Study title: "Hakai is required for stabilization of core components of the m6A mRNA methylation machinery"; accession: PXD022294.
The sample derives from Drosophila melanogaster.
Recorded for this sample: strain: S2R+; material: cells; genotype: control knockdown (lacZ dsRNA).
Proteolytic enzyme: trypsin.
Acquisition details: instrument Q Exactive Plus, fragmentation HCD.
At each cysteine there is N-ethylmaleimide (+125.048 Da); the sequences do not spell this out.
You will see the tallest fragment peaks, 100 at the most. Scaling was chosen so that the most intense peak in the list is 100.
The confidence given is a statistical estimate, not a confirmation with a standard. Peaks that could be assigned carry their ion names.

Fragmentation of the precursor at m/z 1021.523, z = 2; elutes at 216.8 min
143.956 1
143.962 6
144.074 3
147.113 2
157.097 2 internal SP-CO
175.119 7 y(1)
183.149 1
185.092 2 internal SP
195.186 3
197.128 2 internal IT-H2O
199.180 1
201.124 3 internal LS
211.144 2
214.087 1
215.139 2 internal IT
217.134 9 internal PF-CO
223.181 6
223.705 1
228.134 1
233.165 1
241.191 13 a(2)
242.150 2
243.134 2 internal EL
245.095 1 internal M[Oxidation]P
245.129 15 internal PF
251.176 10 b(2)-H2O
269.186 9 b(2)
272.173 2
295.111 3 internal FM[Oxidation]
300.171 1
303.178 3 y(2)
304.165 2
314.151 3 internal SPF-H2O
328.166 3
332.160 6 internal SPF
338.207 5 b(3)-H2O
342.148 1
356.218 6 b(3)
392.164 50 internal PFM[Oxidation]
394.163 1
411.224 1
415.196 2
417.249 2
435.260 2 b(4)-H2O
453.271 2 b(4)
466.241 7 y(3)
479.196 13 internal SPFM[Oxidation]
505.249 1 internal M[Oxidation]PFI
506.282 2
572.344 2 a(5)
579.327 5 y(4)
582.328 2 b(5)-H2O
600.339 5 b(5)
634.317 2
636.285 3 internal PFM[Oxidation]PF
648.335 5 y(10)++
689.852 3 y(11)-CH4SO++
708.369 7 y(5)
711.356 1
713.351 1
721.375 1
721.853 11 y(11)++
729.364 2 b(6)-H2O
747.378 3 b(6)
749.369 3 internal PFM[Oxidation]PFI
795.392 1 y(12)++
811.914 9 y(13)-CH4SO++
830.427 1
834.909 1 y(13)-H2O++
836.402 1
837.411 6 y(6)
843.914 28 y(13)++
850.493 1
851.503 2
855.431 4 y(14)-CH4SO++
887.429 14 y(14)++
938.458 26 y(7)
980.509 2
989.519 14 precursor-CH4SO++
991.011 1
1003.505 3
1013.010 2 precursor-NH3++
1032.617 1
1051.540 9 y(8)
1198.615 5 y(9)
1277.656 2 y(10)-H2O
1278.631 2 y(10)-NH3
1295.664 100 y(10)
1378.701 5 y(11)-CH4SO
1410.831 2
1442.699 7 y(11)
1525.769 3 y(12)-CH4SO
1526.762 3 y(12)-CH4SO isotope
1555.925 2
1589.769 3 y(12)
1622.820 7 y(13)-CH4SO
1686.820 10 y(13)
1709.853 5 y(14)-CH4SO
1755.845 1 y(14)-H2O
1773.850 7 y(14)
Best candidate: [Acetyl]-LLSPFM[Oxidation]PFITEELYQR
Match confidence: tentative
Competing matches: none